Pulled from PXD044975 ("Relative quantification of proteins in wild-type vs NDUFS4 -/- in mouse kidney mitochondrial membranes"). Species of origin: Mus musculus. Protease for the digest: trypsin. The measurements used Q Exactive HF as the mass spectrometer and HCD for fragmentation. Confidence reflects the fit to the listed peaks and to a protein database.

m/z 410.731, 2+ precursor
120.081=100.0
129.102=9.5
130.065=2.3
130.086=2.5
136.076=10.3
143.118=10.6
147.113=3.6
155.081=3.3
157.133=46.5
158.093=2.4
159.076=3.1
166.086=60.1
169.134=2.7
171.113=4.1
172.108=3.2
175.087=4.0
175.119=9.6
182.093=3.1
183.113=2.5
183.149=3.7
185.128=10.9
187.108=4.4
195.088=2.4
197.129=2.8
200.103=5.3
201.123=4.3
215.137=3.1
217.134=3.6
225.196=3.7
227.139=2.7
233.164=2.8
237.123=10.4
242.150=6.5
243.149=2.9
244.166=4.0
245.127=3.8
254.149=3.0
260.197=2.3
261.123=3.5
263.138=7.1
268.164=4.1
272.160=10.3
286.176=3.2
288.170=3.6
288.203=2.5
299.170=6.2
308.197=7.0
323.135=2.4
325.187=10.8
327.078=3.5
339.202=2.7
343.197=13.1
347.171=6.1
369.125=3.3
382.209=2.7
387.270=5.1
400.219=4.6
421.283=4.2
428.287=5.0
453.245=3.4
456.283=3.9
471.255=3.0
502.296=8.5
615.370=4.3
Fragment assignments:
y1 +F: 166.09
y2 +A: 237.12
b2 +AI: 185.13
b3 +T: 286.18
b4 +G: 343.20
b5 +I: 456.28
y3-H2O: 347.17
b3-H2O: 268.16
b4-H2O: 325.19
a2: 157.13
a5: 428.29
internal GI-CO: 143.12
internal TG: 159.08
internal GI: 171.11
internal QA-CO: 172.11
internal IT-H2O: 197.13
internal QA: 200.10
internal IT: 215.14
internal IQ: 242.15
internal ITG-H2O: 254.15
internal ITG: 272.16
internal GIQ: 299.17
internal TGIQ: 400.22
F immonium: 120.08
Proposed sequence: AITGIQAF
Chance of being right: 99%
Runners-up: n/a
Chemical formula: C38H61N9O11
Monoisotopic mass: 819.4491 Da
Backbone bonds with an ion: 6 of 7
From protein: Glutaryl-CoA dehydrogenase, mitochondrial (Gcdh, Q60759)
Residues: 427-434
Species: Mus musculus
Order not fixed by the main ion series: A1-I2